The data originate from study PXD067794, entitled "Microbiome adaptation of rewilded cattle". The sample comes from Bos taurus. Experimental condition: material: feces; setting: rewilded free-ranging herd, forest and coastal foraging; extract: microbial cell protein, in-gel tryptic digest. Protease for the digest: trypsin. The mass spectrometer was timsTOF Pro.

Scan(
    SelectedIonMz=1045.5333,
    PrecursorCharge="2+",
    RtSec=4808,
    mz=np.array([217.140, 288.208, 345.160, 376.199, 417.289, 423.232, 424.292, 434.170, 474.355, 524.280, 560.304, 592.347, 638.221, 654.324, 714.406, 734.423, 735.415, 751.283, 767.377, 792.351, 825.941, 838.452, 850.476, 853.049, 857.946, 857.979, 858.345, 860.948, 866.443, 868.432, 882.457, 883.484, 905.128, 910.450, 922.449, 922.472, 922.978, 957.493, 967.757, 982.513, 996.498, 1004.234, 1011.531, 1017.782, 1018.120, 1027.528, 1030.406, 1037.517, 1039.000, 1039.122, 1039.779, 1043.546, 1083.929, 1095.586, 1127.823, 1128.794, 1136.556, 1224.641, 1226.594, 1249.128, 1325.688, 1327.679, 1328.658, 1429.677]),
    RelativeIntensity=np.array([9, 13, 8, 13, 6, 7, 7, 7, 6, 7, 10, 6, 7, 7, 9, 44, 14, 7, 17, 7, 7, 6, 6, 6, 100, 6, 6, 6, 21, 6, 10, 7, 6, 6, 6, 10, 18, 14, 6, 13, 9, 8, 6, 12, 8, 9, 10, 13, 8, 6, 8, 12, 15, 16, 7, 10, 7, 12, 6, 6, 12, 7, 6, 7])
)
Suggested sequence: VFQ[+0.9840]PFFVELTM[+15.9949]PYSVIR (prob. 0.98)
Modifications: deamidation on Q3 and oxidation on M11; Chemical formula: C101H148N20O26S; Calculated monoisotopic mass: 2089.0594 Da; Share of listed intensity explained: 39%; Bond coverage: 8 of 16; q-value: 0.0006; Source protein: Alpha-2-macroglobulin (A2M, Q7SIH1); Location: 790-806; Protein's organism: Bos taurus; Observed mass: 2089.052 Da; Stretches of unproven order: V1-F2, P4-F6, T10-M11, P12-V15, I16-R17
Annotated peaks: 857.946 = y14++ | 734.423 = y6+ | 866.443 = b7+ | 922.978 = y15++ isotope | 767.377 = b6+ | 1095.586 = y9+ | 982.513 = y8+ | 288.208 = y2+ | 1224.641 = y10+ | 922.472 = y15++ | 838.452 = a7+